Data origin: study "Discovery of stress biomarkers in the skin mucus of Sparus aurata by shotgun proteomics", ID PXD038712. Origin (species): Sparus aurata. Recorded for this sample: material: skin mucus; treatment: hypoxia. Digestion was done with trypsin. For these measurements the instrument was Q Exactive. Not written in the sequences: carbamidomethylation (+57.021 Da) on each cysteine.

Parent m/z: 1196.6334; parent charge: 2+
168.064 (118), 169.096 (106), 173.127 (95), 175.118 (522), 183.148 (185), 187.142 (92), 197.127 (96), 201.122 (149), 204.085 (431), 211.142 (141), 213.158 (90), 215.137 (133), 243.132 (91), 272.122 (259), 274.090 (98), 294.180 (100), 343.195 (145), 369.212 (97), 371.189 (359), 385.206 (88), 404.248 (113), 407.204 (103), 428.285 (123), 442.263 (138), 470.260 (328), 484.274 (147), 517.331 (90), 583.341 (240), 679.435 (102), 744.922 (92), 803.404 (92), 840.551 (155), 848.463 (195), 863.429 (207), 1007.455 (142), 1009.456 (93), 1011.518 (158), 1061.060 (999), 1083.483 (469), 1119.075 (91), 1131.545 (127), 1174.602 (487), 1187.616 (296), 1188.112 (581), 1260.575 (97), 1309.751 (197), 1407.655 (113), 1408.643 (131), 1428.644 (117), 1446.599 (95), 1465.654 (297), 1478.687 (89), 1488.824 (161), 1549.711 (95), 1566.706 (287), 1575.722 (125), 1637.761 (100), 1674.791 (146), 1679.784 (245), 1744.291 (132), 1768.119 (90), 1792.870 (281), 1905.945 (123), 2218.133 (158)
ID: VGDVVIILTGWRPGSGYTNTMR
ID confidence: 90%
Calculated monoisotopic mass: 2391.2369 Da | From protein: Pyruvate kinase (PKM, A0A671VPU6) | Protein positions: 570-591 | Neutral mass: 2391.252 Da
What each peak is:
| m/z | ion |
|---|---|
| 175.118 | y1 |
| 187.142 | internal LT-CO |
| 197.127 | internal LT-H2O |
| 213.158 | internal VI |
| 215.137 | internal LT |
| 272.122 | b3 |
| 343.195 | a4 |
| 371.189 | b4 |
| 407.204 | y3 |
| 442.263 | a5 |
| 470.260 | b5 |
| 583.341 | b6 |
| 1011.518 | y18++ |
| 1061.060 | y19++ |
| 1083.483 | y10 |
| 1187.616 | prec-H2O++ |
| 1188.112 | prec-NH3++ |
| 1309.751 | b12 |
| 1407.655 | y12-H2O |
| 1408.643 | y12-NH3 |
| 1465.654 | y13-NH3 |
| 1566.706 | y14-NH3 |
| 1679.784 | y15-NH3 |
| 1792.870 | y16-NH3 |
| 1905.945 | y17-NH3 |
| 2218.133 | b21 |